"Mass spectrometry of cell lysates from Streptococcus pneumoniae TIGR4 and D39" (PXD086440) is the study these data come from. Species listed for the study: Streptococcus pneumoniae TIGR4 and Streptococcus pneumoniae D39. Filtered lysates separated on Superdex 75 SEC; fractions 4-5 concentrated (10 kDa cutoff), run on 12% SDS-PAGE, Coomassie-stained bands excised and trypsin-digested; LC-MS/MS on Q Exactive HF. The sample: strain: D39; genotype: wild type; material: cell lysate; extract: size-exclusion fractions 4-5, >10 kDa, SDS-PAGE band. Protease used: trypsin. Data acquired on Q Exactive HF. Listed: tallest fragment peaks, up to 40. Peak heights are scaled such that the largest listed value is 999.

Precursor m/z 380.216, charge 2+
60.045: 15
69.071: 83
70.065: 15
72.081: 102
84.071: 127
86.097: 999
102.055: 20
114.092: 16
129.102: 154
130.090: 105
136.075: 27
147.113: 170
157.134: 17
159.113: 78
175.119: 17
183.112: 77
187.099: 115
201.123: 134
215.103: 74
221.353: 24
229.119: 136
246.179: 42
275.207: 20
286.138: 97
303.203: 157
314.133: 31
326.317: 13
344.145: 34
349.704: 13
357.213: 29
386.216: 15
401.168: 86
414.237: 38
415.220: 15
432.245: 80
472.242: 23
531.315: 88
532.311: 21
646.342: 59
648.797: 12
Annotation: {"immonium V": 72.081, "immonium L/I": 86.097, "immonium E": 102.055, "y1-H2O": 129.102, "y1": 147.113, "a2": 201.123, "int(DV)": 215.103, "b2": 229.119, "y2": 246.179, "int(VEG)": 286.138, "y3": 303.203, "int(DVE)": 344.145, "int(DVEG)": 401.168, "y4-H2O": 414.237, "y4-NH3": 415.220, "y4": 432.245, "y5": 531.315, "y6": 646.342}
Proposed peptide: IDVEGVK (very high)
Modifications: none
Elemental formula: C33H58N8O12
Calculated monoisotopic mass: 758.4174 Da
Intensity explained: 74%
Bond coverage: 6 of 6
Source protein: Translation initiation factor IF-2 (infB, Q04LW0)
Protein positions: 754-760
Organism: Streptococcus pneumoniae